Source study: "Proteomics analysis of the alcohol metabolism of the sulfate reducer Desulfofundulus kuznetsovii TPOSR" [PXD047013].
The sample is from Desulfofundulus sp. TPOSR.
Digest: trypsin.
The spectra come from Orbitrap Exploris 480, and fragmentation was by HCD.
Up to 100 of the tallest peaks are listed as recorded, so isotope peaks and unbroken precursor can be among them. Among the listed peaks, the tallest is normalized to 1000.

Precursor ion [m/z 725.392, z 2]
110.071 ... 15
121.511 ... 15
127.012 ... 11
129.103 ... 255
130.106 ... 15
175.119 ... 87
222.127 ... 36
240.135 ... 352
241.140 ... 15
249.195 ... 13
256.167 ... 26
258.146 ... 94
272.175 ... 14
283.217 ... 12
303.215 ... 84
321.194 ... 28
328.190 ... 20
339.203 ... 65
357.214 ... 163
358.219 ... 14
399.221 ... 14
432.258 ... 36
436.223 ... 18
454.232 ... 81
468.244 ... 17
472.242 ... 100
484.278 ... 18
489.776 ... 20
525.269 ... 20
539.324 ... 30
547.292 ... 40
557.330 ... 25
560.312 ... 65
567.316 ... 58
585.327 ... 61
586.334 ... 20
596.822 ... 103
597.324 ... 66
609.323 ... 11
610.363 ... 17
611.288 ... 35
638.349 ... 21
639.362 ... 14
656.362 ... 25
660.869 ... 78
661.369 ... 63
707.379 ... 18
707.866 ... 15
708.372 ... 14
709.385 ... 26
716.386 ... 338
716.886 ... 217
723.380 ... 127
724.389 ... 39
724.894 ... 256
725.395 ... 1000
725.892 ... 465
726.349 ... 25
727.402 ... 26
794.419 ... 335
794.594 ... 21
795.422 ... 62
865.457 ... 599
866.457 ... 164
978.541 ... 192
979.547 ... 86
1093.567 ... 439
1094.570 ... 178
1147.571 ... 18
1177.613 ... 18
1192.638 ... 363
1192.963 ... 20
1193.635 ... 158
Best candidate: EKVDIAAYQEKR
How sure: 99%
Calculated mass: 1448.7623 Da
Explained intensity: 87%
Protein: Aspartate aminotransferase (SAMN02745219_03478, A0A1M6MMJ2)
Location: 298-309
Ions assigned:
- 725.40: p++
- 865.46: y7
- 725.89: p++ M+1
- 1093.57: y9
- 1192.64: y10
- 240.14: b2-H2O
- 716.39: p-H2O++
- 794.42: y6
- 716.89: p-H2O++ M+1
- 978.54: y8
- 1094.57: y9 M+1
- 866.46: y7 M+1
- 357.21: b3
- 1193.64: y10 M+1
- 723.38: y5
- 596.82: y10++
- 472.24: b4
- 258.15: b2
- 175.12: y1
- 979.55: y8 M+1
- 303.22: y2
- 454.23: b4-H2O
- 660.87: y11++
- 597.32: y10++ M+1
- 560.31: y4
- 339.20: b3-H2O
- 661.37: y11++ M+1
- 795.42: y6 M+1
- 585.33: b5
- 567.32: b5-H2O
- 547.29: y9++
- 724.39: y5 M+1
- 432.26: y3
- 256.17: internal-IAA
- 727.40: b7
- 709.39: b7-H2O
- 557.33: a5
- 656.36: b6
- 638.35: b6-H2O
- 489.78: y8++
- 586.33: b5 M+1
- 328.19: internal-VDI
- 1147.57: b10
- 241.14: b2-H2O M+1
- 358.22: b3 M+1